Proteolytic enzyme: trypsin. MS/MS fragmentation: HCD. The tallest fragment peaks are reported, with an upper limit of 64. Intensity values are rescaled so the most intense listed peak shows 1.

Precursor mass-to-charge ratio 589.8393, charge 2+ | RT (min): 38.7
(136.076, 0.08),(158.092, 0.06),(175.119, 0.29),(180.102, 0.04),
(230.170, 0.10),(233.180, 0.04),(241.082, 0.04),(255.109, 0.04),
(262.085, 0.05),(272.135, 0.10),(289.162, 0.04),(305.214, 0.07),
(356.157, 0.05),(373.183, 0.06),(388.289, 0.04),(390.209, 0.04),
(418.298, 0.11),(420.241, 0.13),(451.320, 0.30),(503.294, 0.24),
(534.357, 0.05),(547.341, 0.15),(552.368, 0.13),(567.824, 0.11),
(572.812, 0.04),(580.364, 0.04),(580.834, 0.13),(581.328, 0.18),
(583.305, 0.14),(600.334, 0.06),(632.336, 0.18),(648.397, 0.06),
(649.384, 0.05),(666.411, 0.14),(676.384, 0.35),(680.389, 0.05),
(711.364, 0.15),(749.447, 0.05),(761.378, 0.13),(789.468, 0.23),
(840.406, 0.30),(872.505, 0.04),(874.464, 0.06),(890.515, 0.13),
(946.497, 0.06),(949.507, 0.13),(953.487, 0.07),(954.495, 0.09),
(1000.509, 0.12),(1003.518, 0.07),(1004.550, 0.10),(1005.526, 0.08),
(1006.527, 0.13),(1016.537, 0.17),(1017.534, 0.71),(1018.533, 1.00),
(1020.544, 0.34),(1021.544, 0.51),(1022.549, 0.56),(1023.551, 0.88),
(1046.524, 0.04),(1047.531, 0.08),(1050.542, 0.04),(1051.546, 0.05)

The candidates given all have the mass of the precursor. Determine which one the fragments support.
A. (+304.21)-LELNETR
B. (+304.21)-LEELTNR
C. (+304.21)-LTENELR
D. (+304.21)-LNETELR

Option B, (+304.21)-LEELTNR.

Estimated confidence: 0.99
Identified fragments: 158.09 y1-NH3; 175.12 y1; 272.14 y2-NH3; 289.16 y2; 305.21 whole tag; 373.18 y3-NH3; 390.21 y3; 418.30 b1; 503.29 y4; 547.34 b2; 580.83 p-H2O++; 581.33 p-NH3++; 632.34 y5; 676.38 b3; 761.38 y6; 789.47 b4; 872.51 b5-H2O; 890.52 b5; 1004.55 b6